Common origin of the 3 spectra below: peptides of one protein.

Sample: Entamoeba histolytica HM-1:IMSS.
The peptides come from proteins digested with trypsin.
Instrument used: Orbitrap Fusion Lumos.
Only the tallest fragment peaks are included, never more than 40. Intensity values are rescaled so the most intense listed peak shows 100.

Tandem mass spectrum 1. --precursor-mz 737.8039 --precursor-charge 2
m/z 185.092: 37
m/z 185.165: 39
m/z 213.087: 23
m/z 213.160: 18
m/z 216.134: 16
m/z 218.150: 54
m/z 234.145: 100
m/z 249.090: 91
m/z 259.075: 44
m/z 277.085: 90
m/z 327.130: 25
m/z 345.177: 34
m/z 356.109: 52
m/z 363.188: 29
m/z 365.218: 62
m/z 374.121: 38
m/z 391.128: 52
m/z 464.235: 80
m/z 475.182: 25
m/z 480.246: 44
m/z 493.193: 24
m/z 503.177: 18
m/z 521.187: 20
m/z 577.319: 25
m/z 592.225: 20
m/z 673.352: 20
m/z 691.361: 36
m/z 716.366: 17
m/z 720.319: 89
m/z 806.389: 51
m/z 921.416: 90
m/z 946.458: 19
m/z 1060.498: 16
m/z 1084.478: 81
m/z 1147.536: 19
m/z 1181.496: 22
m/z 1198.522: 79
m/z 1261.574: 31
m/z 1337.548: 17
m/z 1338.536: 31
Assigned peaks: 234.145 = y2+, 363.188 = y3+, 464.235 = y4+, 577.319 = y5+, 691.361 = y6+, 806.389 = y7+, 921.416 = y8+, 1084.478 = y9+, 1198.522 = y10+, 277.085 = b2+, 391.128 = b3+, 216.134 = y2-H2O+, 345.177 = y3-H2O+, 673.352 = y6-H2O+, 1181.496 = y10-NH3+, 213.087 = b2-CH4SO+, 259.075 = b2-H2O+, 327.130 = b3-CH4SO+, 249.090 = a2+
ID: M(+15.99)ENYDDNLTESK, high

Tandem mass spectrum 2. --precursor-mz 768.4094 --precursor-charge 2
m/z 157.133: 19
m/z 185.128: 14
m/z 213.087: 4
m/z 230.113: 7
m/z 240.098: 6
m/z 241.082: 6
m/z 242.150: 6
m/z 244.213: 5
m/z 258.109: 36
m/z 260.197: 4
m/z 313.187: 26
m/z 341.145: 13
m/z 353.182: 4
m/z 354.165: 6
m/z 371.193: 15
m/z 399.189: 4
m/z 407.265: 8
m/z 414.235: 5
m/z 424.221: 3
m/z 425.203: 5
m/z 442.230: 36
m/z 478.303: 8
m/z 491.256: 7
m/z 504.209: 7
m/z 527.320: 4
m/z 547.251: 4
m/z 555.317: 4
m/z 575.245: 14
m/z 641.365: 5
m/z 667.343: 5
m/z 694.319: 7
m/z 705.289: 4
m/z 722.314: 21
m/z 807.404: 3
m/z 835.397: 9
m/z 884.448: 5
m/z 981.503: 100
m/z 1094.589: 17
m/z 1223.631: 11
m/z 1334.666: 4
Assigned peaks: 260.197 = y2+, 407.265 = y3+, 478.303 = y4+, 641.365 = y5+, 884.448 = y7+, 981.503 = y8+, 491.256 = y8++, 1094.589 = y9+, 1223.631 = y10+, 185.128 = b2+, 313.187 = b3+, 442.230 = b4+, 555.317 = b5+, 1334.666 = y11-NH3+, 667.343 = y11-H2O++, 424.221 = b4-H2O+, 425.203 = b4-NH3+, 157.133 = a2+, 414.235 = a4+, 527.320 = a5+, 213.087 = internal PD, 230.113 = internal QE-CO, 240.098 = internal QE-H2O, 242.150 = internal LQ, 258.109 = internal QE, 341.145 = internal PDQ, 353.182 = internal LQE-H2O, 371.193 = internal LQE, 504.209 = internal PDQY, 575.245 = internal PDQYA, 722.314 = internal PDQYAF
ID: ALQEIPDQYAFIK, high

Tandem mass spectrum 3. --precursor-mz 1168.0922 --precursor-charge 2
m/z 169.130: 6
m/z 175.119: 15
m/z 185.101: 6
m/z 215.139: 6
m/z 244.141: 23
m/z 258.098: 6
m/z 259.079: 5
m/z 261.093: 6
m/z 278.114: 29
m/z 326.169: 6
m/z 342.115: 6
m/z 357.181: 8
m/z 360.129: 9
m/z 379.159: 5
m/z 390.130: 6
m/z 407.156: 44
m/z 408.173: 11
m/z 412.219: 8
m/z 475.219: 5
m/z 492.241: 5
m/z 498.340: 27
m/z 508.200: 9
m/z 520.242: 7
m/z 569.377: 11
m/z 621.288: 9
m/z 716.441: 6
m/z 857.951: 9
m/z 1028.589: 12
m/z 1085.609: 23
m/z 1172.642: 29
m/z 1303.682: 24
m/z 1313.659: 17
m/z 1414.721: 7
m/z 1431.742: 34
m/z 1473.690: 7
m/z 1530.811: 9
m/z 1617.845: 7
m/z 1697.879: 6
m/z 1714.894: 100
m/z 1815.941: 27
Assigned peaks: 175.119 = y1+, 498.340 = y4+, 569.377 = y5+, 716.441 = y6+, 1028.589 = y9+, 1085.609 = y10+, 1172.642 = y11+, 1303.682 = y12+, 1431.742 = y13+, 1530.811 = y14+, 1617.845 = y15+, 1714.894 = y16+, 857.951 = y16++, 1815.941 = y17+, 278.114 = b2+, 407.156 = b3+, 520.242 = b4+, 621.288 = b5+, 1414.721 = y13-NH3+, 1697.879 = y16-NH3+, 390.130 = b3-NH3+, 379.159 = a3+, 215.139 = internal IT, 412.219 = internal PSVQ
ID: YNEITPSVQMSGPTNFAPLIR, high

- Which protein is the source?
  Uncharacterized protein (EHI_137110, C4M5Y9).

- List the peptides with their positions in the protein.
  YNEITPSVQMSGPTNFAPLIR (139-159), MENYDDNLTESK (215-226), ALQEIPDQYAFIK (254-266).

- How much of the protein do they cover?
  Coverage by residue: 46 of 273 (17%).